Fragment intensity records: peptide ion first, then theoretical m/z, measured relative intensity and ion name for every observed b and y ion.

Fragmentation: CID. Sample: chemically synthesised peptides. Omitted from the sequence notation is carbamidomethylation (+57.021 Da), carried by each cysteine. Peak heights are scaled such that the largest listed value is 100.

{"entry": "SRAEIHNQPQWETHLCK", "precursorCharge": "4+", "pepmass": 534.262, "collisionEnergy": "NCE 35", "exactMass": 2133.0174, "msms": [[158.092, 0.21, "b_3++"], [186.434, 0.59, "y_4+++"], [220.116, 0.39, "y_5+++"], [232.126, 0.36, "b_6+++"], [244.140, 3.77, "b_2"], [263.130, 1.84, "y_6+++"], [270.140, 1.43, "b_7+++"], [279.147, 19.01, "y_4++"], [279.156, 19.01, "b_5++"], [307.143, 14.69, "y_2"], [315.178, 3.52, "b_3"], [325.157, 5.31, "y_7+++"], [329.671, 37.57, "y_5++"], [347.685, 37.57, "b_6++"], [394.192, 4.12, "y_6++"], [400.194, 4.69, "y_9+++"], [404.707, 52.34, "b_7++"], [420.228, 32.37, "y_3"], [444.220, 100.00, "b_4"], [449.890, 5.97, "b_11+++"], [468.736, 81.40, "b_8++"], [487.232, 15.60, "y_7++"], [492.904, 10.99, "b_12+++"], [517.262, 22.90, "b_9++"], [526.581, 67.53, "y_12+++"], [526.587, 67.53, "b_13+++"], [551.261, 5.75, "y_8++"], [557.286, 69.24, "y_4"], [557.304, 69.24, "b_5"], [581.292, 55.91, "b_10++"], [599.787, 98.24, "y_9++"], [607.290, 2.33, "y_14+++"], [609.968, 15.62, "b_15+++"], [630.969, 7.56, "y_15+++"], [658.334, 57.96, "y_5"], [663.311, 34.86, "b_16+++"], [663.817, 34.86, "y_10++"], [674.331, 49.78, "b_11++"], [694.363, 24.62, "b_6"], [720.838, 35.94, "y_11++"], [738.853, 58.69, "b_12++"], [787.377, 22.40, "y_6"], [789.368, 20.64, "y_12++"], [789.376, 20.64, "b_13++"], [808.406, 9.13, "b_7"], [857.906, 2.62, "b_14++"], [910.431, 0.26, "y_14++"], [914.448, 0.97, "b_15++"], [936.465, 13.45, "b_8"], [973.456, 20.57, "y_7"], [994.463, 0.14, "b_16++"], [1024.000, 0.27, "y_16++"], [1033.517, 0.72, "b_9"], [1101.515, 0.95, "y_8"], [1161.576, 0.29, "b_10"], [1198.567, 6.71, "y_9"], [1347.655, 0.08, "b_11"]]}

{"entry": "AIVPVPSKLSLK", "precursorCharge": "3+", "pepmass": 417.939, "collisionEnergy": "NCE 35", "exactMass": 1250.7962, "msms": [[130.602, 0.05, "y_2++"], [185.128, 43.99, "b_2"], [230.660, 0.02, "y_4++"], [260.197, 0.07, "y_2"], [284.197, 20.41, "b_3"], [294.708, 0.09, "y_5++"], [338.224, 0.06, "y_6++"], [347.229, 0.13, "y_3"], [381.250, 0.16, "b_4"], [396.753, 0.07, "b_8++"], [453.295, 0.03, "b_9++"], [460.313, 0.26, "y_4"], [496.811, 0.06, "b_10++"], [534.345, 100.00, "y_10++"], [553.353, 0.11, "b_11++"], [577.371, 0.06, "b_6"], [588.408, 0.08, "y_5"], [590.887, 2.89, "y_11++"], [664.403, 0.02, "b_7"], [675.440, 0.15, "y_6"], [772.493, 13.98, "y_7"], [792.498, 0.01, "b_8"], [871.561, 0.35, "y_8"], [905.582, 0.01, "b_9"], [968.614, 0.06, "y_9"], [992.614, 0.01, "b_10"]]}

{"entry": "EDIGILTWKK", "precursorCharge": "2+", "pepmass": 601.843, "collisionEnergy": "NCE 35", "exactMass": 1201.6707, "msms": [[245.077, 7.10, "b_2"], [275.208, 3.33, "y_2"], [338.213, 0.37, "y_5++"], [358.161, 2.18, "b_3"], [394.755, 2.54, "y_6++"], [415.182, 4.64, "b_4"], [423.266, 9.30, "y_7++"], [461.287, 8.33, "y_3"], [479.808, 100.00, "y_8++"], [528.266, 8.29, "b_5"], [537.321, 12.79, "y_9++"], [562.335, 25.44, "y_4"], [641.350, 3.18, "b_6"], [675.419, 57.23, "y_5"], [742.398, 1.77, "b_7"], [788.503, 9.22, "y_6"], [845.524, 40.31, "y_7"], [928.477, 2.24, "b_8"], [958.608, 7.10, "y_8"], [1056.572, 3.18, "b_9"], [1073.635, 0.46, "y_9"]]}